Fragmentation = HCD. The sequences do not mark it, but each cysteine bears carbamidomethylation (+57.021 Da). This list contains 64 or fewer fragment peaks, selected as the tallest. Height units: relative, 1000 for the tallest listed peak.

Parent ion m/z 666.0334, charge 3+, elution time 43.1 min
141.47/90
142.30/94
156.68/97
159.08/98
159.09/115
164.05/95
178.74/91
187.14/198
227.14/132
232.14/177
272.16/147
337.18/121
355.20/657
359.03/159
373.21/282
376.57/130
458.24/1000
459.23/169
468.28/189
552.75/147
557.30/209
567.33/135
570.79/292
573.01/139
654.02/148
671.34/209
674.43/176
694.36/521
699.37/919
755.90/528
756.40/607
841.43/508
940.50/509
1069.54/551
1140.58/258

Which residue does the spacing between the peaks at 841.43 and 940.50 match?
Gap of 99.07 observed, consistent with residue mass 99.07 for valine (V).

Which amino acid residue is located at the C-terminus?
Arginine [R].

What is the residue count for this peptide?
The peptide has 19 residues.

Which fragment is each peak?
232.14 is y2, 458.24 is y4, 557.30 is y5, 694.36 is y6, 841.43 is y7, 940.50 is y8, 1069.54 is y9, 1140.58 is y10, 570.79 is y10^2, 699.37 is y13^2, 755.90 is y14^2, 159.08 is b2, 272.16 is b3, 373.21 is b4, 355.20 is b4-H2O, 468.28 is b5-H2O, 756.40 is y14^2 13C

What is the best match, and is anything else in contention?
  SALTILGSIAEVFHVPEGR - 99%

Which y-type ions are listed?
y2, y4, y5, y6, y7, y8, y9, y10, y13 and y14.

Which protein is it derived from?
tRNA (32-2'-O)-methyltransferase regulator THADA (THADA, Q6YHU6), residues 754 to 772.